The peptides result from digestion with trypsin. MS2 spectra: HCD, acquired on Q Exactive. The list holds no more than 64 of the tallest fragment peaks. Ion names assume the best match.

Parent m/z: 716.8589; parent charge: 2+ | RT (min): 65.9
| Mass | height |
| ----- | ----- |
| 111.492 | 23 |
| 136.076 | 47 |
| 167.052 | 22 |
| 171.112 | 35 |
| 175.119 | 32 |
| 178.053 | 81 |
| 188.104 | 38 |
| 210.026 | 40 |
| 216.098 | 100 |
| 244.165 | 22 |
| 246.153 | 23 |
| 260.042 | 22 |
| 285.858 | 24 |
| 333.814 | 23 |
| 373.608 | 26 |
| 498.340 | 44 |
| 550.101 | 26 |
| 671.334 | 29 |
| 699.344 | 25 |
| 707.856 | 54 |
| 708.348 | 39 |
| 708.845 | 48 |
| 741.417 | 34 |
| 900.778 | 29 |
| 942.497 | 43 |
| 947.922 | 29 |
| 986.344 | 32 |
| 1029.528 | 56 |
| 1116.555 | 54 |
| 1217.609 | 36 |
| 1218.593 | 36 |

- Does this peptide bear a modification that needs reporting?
  The answer is no.

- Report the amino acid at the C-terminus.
  R (arginine).

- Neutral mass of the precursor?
  1431.703 Da, the result of (m/z minus 1.00728) times 2.

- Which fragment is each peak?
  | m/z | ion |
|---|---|
| 175.119 | y1 +R |
| 498.340 | y4 +PIL |
| 741.417 | y6 +EN |
| 942.497 | y8 +SN |
| 1029.528 | y9 +S |
| 1116.555 | y10 +S |
| 1217.609 | y11 +T |
| 216.098 | b2 +NT |
| 188.104 | a2 |
| 707.856 | prec-H2O 2+ |
| 708.348 | prec-NH3 2+ |
| 708.845 | prec-NH3 2+ isotope |

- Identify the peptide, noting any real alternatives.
  NTTSSSNENPILR
Posterior probability: 99%

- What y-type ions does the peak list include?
  y1, y4, y6, y8, y9, y10 and y11.

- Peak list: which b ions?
  b2.

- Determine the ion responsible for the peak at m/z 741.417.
  m/z 741.417 is labelled y6, which refers to the last 6 residues (ENPILR), charge 1+.

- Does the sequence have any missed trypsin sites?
  There are none.